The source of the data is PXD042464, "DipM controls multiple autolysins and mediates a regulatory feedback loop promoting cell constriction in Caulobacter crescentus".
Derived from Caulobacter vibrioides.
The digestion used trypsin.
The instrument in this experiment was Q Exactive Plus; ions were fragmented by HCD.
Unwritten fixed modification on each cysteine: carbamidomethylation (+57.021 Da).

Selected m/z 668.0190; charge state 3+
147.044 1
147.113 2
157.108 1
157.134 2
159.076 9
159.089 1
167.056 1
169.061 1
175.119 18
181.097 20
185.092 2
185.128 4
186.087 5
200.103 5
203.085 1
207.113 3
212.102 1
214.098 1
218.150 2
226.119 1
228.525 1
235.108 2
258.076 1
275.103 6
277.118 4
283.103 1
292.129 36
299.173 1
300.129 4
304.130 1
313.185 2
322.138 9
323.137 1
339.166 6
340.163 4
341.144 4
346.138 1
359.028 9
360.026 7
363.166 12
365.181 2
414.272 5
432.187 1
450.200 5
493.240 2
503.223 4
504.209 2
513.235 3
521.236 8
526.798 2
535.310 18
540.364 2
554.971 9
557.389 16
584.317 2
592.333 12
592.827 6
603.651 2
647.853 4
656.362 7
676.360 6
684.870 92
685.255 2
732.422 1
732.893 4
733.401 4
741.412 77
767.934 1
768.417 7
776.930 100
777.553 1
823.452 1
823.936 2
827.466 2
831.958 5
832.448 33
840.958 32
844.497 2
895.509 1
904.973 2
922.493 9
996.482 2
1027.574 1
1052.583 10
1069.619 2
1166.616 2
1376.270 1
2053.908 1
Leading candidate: SAYQAIGQNPQATDLIRR
Confidence: firm
Modifications: none
Chemical formula: C85H140N28O28
Theoretical neutral mass: 2001.0392 Da
Termini: one end was not made by the enzyme
Order taken from the database: S1-A2, P10-Q11, A12-D14, L15-R17
Fragment assignments: 175.119 (y1); 557.389 (y4); 844.497 (y7); 1069.619 (y9); 535.310 (y9++); 592.333 (y10++); 656.362 (y11++); 684.870 (y12++); 741.412 (y13++); 776.930 (y14++); 840.958 (y15++); 922.493 (y16++); 159.076 (b2); 322.138 (b3); 450.200 (b4); 521.236 (b5); 157.108 (y1-H2O); 540.364 (y4-NH3); 827.466 (y7-NH3); 1052.583 (y9-NH3); 526.798 (y9-NH3++); 1166.616 (y10-NH3); 647.853 (y11-NH3++); 676.360 (y12-NH3++); 732.893 (y13-NH3++); 767.934 (y14-H2O++); 768.417 (y14-NH3++); 831.958 (y15-H2O++); 832.448 (y15-NH3++); 304.130 (b3-H2O); 432.187 (b4-H2O); 503.223 (b5-H2O); 504.209 (b5-NH3); 493.240 (a5); 157.134 (int. AI-CO); 185.128 (int. AI); 186.087 (int. GQ); 200.103 (int. QA); 207.113 (int. AY-CO); 212.102 (int. NP); 226.119 (int. PQ); 235.108 (int. AY); 292.129 (int. YQ); 299.173 (int. IGQ); 300.129 (int. GQN); 313.185 (int. QAI); 340.163 (int. QNP); 363.166 (int. AYQ); 733.401 (y13-NH3++ isotope)